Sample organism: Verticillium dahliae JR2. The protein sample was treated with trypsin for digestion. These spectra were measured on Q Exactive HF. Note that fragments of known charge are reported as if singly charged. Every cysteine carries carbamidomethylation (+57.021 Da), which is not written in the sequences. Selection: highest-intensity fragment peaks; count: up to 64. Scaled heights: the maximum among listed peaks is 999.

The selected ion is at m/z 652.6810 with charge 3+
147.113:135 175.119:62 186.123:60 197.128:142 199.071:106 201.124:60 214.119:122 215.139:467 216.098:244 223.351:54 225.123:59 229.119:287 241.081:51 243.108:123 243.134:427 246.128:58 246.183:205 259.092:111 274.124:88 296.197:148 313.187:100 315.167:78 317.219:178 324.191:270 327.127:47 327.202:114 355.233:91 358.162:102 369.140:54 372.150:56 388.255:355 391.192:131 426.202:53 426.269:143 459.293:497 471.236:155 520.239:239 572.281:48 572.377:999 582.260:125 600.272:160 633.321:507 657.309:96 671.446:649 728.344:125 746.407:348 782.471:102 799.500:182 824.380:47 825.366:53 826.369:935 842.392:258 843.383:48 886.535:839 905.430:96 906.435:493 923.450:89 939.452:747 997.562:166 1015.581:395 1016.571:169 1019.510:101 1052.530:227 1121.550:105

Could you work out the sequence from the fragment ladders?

The neutral mass calculated from the precursor m/z 652.6810 and charge 3+ is 1955.021 Da.

Start at 19.018 (water plus a proton) and follow the y series from the C-terminus:
y1 147.113: +128.095 = K
y2 246.183: +99.070 = V
y3 317.219: +71.036 = A
y4 388.255: +71.036 = A
y5 459.293: +71.038 = A
y6 572.377: +113.084 = L/I
y7 671.446: +99.069 = V
y8 799.500: +128.054 = Q
y9 886.535: +87.035 = S
y10 1015.581: +129.046 = E
Gap from the last y ion to MH+: 940.45 = a gap, left open

The b-ion series, read from the N-terminus, with a start of 1.007 (one proton):
b2 243.134: +242.127 = a gap (could be E + L/I, or K + N, in either order)
b? 657.309: +414.175 = a gap, left open
b? 728.344: +71.035 = A
b? 842.392: +114.048 = N

From b 842.392, y 1015.581 and the neutral mass: 99.06 = V

Together the steps give [gap 242.127][gap 414.175]ANVESQVLAAAVK, with each open stretch written as its mass. L = Leu or Ile.

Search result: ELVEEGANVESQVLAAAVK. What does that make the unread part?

- EL: calculated 242.127, observed 242.127
- VEEG: calculated 414.175, observed 414.175
The peptide's calculated mass is 1955.021 Da.

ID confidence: 99%
Peak labels: 147.11 is y1, 186.12 is internal-NV-CO, 201.12 is internal-VE-CO, 214.12 is internal-NV, 215.14 is a2, 216.10 is internal-SQ, 225.12 is b2-H2O, 229.12 is internal-VE, 241.08 is internal-EE-H2O, 243.11 is internal-GAN, 243.13 is b2, 246.18 is y2, 259.09 is internal-EE, 313.19 is internal-AAAV, 315.17 is internal-SQV, 317.22 is y3, 324.19 is b3-H2O, 327.20 is internal-LAAA, 355.23 is internal-VLAA, 358.16 is internal-VEE, 372.15 is internal-EGAN, 388.26 is y4, 459.29 is y5, 572.38 is y6, 657.31 is b6, 671.45 is y7, 728.34 is b7, 782.47 is y8-NH3, 799.50 is y8, 824.38 is b8-H2O, 825.37 is b8-NH3, 842.39 is b8, 886.54 is y9, 923.45 is b9-H2O, 997.56 is y10-H2O, 1015.58 is y10